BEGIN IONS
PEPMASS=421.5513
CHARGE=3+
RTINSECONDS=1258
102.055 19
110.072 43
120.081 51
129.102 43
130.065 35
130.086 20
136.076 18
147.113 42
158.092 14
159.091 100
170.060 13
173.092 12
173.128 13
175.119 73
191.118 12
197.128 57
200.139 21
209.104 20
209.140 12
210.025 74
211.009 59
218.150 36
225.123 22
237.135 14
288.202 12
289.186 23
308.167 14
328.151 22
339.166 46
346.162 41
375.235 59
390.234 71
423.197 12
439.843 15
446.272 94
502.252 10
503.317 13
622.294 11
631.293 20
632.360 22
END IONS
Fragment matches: {"y1": 175.119, "y2": 288.202, "y3": 375.235, "y4": 446.272, "b2": 209.104, "b3": 346.162, "b5": 502.252, "b6": 631.293, "y1-NH3": 158.092, "y5-NH3(2+)": 308.167, "b3-H2O": 328.151, "internal HV-CO": 209.140, "internal HV": 237.135, "internal HVGE": 423.197, "immonium E": 102.055, "immonium H": 110.072, "immonium W": 159.091}
Rank 1: AHHVGEWASLR
Confidence in the match: 99%
PTMs: none; Formula: C56H83N19O15; Calculated monoisotopic mass: 1261.6316 Da; Precursor mass error: +0.4 ppm; Bond coverage: 8 of 10; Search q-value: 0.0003; Observed mass: 1261.632 Da

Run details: Digestion protease: trypsin. Note that fragmentation was by HCD.